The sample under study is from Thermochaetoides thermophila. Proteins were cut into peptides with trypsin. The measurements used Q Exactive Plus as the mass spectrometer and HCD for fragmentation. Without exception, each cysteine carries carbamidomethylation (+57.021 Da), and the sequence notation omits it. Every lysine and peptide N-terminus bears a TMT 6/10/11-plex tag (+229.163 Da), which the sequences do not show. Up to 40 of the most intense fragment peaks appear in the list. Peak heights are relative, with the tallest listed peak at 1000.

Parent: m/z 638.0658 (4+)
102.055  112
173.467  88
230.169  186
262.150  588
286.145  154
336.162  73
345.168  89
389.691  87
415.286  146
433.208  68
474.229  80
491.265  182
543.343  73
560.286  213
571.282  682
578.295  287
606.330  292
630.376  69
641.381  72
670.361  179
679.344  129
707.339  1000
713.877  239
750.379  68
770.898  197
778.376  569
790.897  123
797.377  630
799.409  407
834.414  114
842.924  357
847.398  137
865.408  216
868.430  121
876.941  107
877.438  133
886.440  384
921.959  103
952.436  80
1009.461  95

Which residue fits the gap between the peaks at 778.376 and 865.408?
The match is serine (S): gap 87.032, residue mass 87.032.

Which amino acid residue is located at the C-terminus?
Arginine [R].

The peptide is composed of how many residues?
The peptide has 21 residues.

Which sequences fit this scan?
SSSSEASSGNSQGKPEPPDSR
How sure: 99%
Alternatives: none found

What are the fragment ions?
| m/z | ion |
|---|---|
| 707.34 | b5 |
| 571.28 | y5 |
| 797.38 | y7 |
| 262.15 | y2 |
| 778.38 | b6 |
| 799.41 | y13^2 |
| 886.44 | y15^2 |
| 842.92 | y14^2 |
| 606.33 | y9^2 |
| 578.30 | b4 |
| 713.88 | y11^2 |
| 865.41 | b7 |
| 560.29 | b4-18 |
| 770.90 | y12^2 |
| 230.17 | intact tag |
| 491.27 | b3 |
| 670.36 | y10^2 |
| 286.15 | y5^2 |
| 415.29 | GK internal |
| 847.40 | b7-18 |
| 877.44 | y15-18^2 |
| 679.34 | a5 |
| 790.90 | y13-17^2 |
| 868.43 | b14-17^2 |
| 834.41 | y14-17^2 |
| 102.06 | immonium E |
| 876.94 | b14^2 |
| 921.96 | y16^2 |
| 1009.46 | b9 |
| 952.44 | b8 |
| 474.23 | y4 |
| 543.34 | QGK internal |
| 641.38 | GKPE internal |
| 630.38 | SQGK internal |
| 750.38 | a6 |

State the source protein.
Lon protease homolog, mitochondrial (PIM1, G0S8D7, Chaetomium thermophilum), residues 115 to 135.

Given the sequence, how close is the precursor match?
A theoretical m/z of 638.0675 puts the error at -2.6 ppm.

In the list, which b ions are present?
b3, b4, b5, b6, b7, b8, b9 and b14.

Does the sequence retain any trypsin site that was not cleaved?
None.